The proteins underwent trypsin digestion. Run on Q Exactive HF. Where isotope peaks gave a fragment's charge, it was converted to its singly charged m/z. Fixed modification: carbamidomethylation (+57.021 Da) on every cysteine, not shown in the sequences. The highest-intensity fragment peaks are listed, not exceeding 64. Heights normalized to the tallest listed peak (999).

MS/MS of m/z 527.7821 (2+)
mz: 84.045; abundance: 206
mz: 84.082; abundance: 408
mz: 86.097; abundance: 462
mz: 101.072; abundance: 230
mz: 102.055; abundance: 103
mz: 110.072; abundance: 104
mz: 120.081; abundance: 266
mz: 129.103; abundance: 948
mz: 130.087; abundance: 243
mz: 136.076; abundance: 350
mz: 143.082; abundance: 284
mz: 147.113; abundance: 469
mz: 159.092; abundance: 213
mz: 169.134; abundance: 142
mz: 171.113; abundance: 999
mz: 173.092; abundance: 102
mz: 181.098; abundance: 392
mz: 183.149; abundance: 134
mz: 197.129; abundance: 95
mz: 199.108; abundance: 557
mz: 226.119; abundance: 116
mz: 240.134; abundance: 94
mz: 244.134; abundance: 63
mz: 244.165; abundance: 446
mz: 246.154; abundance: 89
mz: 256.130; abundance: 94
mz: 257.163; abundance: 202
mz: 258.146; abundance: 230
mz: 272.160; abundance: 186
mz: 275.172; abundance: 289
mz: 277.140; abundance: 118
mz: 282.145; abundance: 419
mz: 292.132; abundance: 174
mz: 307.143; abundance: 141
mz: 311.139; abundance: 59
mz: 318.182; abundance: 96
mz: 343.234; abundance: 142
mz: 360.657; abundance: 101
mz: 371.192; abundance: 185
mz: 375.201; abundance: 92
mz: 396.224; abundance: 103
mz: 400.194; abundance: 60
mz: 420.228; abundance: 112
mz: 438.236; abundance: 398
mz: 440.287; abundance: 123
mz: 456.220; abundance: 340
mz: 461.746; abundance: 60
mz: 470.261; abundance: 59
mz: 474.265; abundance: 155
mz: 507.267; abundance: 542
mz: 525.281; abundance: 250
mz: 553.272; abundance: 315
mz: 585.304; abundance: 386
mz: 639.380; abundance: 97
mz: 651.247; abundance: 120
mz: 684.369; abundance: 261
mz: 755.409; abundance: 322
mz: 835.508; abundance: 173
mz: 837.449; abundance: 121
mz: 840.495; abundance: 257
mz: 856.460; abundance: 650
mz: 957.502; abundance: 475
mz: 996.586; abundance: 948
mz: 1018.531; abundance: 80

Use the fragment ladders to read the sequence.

The precursor, m/z 527.7821 with charge state 2+, has neutral mass 1053.550 Da.

The y ladder begins at 19.018 (water plus a proton) and is read from the C-terminus:
y1 147.113: +128.095 = K
y2 275.172: +128.059 = Q
y3 438.236: +163.064 = Y
y4 585.304: +147.068 = F
y5 684.369: +99.065 = V
y6 755.409: +71.040 = A
y7 856.460: +101.051 = T
y8 957.502: +101.042 = T
MH+ minus the last y ion: 97.05 = P

b fragments, read from the N-terminus, starting with one proton (1.007):
b2 199.108: +198.101 = possibly P + T
b4 371.192: +172.084 = possibly A + T
b5 470.261: +99.069 = V

Record: peptide PTTAVFYQK, matched; mass 1053.549 Da, calculated.

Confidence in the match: 99%
Marked peaks: 171.11 = a2, 129.10 = y1-H2O, 856.46 = y7, 199.11 = b2, 957.50 = y8, 147.11 = y1, 282.15 = b3-H2O, 84.08 = immonium K-NH3, 438.24 = y3, 181.10 = b2-H2O, 585.30 = y4, 136.08 = immonium Y, 755.41 = y6, 275.17 = y2, 120.08 = immonium F, 684.37 = y5, 130.09 = y1-NH3, 258.15 = y2-NH3, 101.07 = immonium Q, 84.05 = immonium Q-NH3, 257.16 = y2-H2O, 272.16 = a3, 371.19 = b4, 292.13 = int(YQ), 420.23 = y3-H2O, 173.09 = int(TA), 318.18 = int(AVF), 311.14 = int(FY), 470.26 = b5